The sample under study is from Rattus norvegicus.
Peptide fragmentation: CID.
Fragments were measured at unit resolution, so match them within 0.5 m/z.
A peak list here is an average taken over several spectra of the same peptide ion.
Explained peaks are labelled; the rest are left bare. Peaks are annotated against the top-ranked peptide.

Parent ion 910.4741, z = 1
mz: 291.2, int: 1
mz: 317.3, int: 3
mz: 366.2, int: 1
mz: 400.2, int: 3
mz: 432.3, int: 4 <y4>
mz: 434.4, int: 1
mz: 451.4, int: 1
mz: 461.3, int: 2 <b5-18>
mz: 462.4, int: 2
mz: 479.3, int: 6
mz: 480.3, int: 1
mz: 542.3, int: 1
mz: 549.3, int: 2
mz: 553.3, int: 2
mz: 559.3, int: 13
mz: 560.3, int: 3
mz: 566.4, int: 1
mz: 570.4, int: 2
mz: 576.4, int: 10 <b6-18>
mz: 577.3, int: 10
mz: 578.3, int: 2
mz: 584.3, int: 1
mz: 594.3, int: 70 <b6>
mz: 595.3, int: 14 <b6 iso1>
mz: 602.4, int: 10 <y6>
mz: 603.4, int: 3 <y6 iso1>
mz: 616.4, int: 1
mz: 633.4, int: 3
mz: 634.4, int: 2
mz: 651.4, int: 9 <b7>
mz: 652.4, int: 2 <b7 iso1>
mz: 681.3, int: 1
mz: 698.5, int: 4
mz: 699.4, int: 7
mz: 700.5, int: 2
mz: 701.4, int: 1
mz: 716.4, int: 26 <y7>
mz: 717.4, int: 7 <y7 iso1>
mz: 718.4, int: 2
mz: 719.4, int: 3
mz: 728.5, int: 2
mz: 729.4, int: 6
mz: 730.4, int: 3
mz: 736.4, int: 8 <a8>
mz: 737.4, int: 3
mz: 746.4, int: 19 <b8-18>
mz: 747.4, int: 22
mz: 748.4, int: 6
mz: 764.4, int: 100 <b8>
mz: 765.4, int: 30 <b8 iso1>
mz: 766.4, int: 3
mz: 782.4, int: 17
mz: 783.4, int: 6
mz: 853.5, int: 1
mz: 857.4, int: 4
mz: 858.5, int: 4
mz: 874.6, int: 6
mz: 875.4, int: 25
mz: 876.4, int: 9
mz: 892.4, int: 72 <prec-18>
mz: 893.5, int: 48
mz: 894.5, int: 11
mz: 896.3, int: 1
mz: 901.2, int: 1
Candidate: GHNGLDGLK, 99%
Modified residues: none; Calculated monoisotopic mass: 909.4668 Da; Source protein: Collagen alpha-2(I) chain (Col1a2, P02466); Position in protein: 187-195; Protein's organism: Rattus norvegicus; Residues whose order the peaks leave open: G1-H2, G4-L5